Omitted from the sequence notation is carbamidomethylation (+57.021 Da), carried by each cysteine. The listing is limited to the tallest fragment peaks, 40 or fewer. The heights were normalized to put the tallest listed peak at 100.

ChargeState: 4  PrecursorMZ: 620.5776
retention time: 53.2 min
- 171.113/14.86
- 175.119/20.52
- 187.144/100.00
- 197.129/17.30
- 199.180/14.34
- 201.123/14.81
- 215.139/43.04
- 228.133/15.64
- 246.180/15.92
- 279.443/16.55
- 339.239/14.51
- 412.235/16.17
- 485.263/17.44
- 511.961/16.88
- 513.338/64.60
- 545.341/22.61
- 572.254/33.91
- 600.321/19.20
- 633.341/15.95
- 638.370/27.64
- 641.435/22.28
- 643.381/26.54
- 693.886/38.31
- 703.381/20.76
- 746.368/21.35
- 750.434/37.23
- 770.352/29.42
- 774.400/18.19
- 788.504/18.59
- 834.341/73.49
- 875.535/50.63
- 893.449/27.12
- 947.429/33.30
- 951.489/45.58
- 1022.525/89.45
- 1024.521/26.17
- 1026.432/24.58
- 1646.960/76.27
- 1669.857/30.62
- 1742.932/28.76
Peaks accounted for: 246.180: y2 +VK | 513.338: y5 +GPI | 641.435: y6 +K | 788.504: y7 +F | 875.535: y8 +S | 545.341: y10++ +TL | 638.370: y12++ +GE | 572.254: b5 | 834.341: b7 +FD | 947.429: b8 +L | 693.886: y13-H2O++ | 770.352: b7-CH4SO
Sequence: M(ox)SSHIFDLKEGETLSFKGPIVK
ID confidence: 90%
Mods: oxidation on M1; Chemical formula: C112H179N27O34S; Mass error: -0.6 ppm; Share of listed intensity explained: 34%; Bond coverage: 10 of 21; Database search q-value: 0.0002; Order not fixed by the main ion series: M1-I5, F6-D7, K9-E10, G11-E12, T13-L14, G18-I20, V21-K22

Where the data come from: The sample material stems from Candida albicans. Conditions of this sample: strain: T0; genotype: wild type; material: cells; medium: YPD; time: exponential phase (OD 1.0-1.5). The peptides come from proteins digested with trypsin. The instrument used was Q Exactive.